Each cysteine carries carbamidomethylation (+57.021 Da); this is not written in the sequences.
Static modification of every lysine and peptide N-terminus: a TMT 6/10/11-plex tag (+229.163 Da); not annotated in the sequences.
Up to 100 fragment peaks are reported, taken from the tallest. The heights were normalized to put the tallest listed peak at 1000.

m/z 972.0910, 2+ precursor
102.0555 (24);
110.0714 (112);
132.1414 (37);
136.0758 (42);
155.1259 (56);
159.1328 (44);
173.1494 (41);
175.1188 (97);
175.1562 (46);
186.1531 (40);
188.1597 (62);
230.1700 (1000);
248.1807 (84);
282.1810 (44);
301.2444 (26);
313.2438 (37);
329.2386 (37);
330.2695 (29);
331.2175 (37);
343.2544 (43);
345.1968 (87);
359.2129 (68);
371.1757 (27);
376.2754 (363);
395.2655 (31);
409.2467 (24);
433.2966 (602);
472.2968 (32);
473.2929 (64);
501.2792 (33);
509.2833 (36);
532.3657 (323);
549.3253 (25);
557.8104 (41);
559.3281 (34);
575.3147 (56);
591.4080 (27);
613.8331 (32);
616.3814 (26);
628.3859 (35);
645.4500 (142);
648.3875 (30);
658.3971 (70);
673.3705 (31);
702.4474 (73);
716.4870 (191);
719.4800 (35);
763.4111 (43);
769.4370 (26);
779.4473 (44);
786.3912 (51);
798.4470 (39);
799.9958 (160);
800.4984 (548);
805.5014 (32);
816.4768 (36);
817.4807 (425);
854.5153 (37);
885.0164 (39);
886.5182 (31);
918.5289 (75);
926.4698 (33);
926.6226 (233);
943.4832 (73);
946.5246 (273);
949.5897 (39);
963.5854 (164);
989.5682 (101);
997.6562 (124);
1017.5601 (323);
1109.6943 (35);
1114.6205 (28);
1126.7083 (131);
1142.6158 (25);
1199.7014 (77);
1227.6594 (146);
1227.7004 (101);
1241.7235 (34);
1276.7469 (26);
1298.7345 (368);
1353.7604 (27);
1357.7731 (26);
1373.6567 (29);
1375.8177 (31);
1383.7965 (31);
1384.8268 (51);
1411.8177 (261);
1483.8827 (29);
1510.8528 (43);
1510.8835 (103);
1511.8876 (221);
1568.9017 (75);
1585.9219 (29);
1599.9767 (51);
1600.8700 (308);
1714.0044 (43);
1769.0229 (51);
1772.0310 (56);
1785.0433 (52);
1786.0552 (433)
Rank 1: DKDEAPIALVGK, probability 99%
PTMs: only the fixed ones
Precursor mass error: -1.7 ppm
Explained intensity: 58%
Precursor neutral mass: 1942.167 Da
Order not shown by the fragments: none
Fragment ions: 102.0555 (immonium E); 230.1700 (intact tag); 282.1810 (internal API); 345.1968 (b1); 376.2754 (y1); 395.2655 (internal PIAL); 433.2966 (y2); 473.2929 (internal KD); 532.3657 (y3); 557.8104 (b6 2+); 645.4500 (y4); 673.3705 (internal KDEA); 702.4474 (b2); 716.4870 (y5); 799.9958 (y11 2+); 817.4807 (b3); 918.5289 (a4); 926.6226 (y7); 946.5246 (b4); 963.5854 (precursor-NH3 2+); 989.5682 (a5); 997.6562 (y8); 1017.5601 (b5); 1114.6205 (b6); 1126.7083 (y9); 1199.7014 (a7); 1227.7004 (b7); 1241.7235 (y10); 1298.7345 (b8); 1411.8177 (b9); 1510.8835 (b10)

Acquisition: The analysed material came from Staphylococcus aureus. Enzyme used for proteolysis: trypsin. Acquisition instrument: Q Exactive.